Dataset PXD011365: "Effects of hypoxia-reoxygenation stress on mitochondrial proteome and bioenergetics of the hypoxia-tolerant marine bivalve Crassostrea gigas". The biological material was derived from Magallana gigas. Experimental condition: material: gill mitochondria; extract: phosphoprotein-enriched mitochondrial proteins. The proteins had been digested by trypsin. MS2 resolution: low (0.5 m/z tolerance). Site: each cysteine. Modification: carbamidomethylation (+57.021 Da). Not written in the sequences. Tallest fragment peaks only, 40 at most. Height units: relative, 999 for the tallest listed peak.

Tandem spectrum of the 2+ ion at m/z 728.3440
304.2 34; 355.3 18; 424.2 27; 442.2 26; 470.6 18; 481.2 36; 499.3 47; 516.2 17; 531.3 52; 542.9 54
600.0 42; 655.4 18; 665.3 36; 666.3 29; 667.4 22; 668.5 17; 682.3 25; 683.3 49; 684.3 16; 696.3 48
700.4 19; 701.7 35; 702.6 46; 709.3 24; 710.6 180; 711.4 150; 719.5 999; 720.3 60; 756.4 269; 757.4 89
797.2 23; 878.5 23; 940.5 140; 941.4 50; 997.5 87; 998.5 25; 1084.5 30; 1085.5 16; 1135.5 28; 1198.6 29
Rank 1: QENSGPSPQNIER
Match probability: 0.99
Could also be: nothing close
Molecular formula: C58H94N20O24
Calculated monoisotopic mass: 1454.6750 Da
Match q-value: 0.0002
Neutral mass: 1454.673 Da
Fragment ions:
  304.2 y2
  442.2 b4-NH3
  516.2 b5
  531.3 y4
  542.9 y10++
  600.0 y11++
  682.3 b7-H2O
  683.3 b7-NH3
  684.3 b7-NH3 isotope
  700.4 b7
  719.5 prec-H2O++
  756.4 y6
  757.4 y6 isotope
  797.2 b8
  940.5 y8
  941.4 y8 isotope
  997.5 y9
  998.5 y9 isotope
  1084.5 y10
  1085.5 y10 isotope
  1135.5 b11-NH3
  1198.6 y11